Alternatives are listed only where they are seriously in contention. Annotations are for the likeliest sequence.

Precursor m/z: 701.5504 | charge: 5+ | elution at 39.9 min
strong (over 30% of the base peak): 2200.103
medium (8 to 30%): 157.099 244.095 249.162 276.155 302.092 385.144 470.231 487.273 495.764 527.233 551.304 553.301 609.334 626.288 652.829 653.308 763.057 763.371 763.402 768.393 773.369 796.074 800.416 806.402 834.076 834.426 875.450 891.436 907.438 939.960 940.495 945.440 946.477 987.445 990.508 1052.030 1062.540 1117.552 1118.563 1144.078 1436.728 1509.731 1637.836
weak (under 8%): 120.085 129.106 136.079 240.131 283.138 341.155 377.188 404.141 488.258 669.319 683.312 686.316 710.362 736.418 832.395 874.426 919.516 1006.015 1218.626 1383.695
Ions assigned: 773.369 (y5) | 669.319 (y10^2) | 1436.728 (y11) | 768.393 (y12^2) | 946.477 (y15^2) | 1052.030 (y17^2) | 2200.103 (y18) | 1144.078 (y19^2) | 763.057 (y19^3) | 796.074 (y20^3) | 763.371 (b7) | 834.426 (b8) | 891.436 (b9) | 990.508 (b10) | 1118.563 (b11) | 710.362 (y11-17^2) | 874.426 (b9-17) | 1383.695 (b14-18) | 249.162 (a2) | 157.099 (internal GV) | 244.095 (internal NE) | 283.138 (internal APN)
Candidate: YLAPNGFAGVQVSPPNENIVVHSPSRPWWER (high)
Mods: none | Formula: C161H235N45O44 | Calculated monoisotopic mass: 3502.7535 Da | Mass error: -10.8 ppm | Matched intensity: 46% | Observed mass: 3502.716 Da | Stretches of unproven order: Y1-F7, P15-N16, E17-I19, H22-R26, P27-R31

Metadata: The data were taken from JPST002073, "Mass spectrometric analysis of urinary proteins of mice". The origin of the sample is Mus musculus. Peptides were produced with trypsin as the protease. Analysis was carried out on TripleTOF 5600.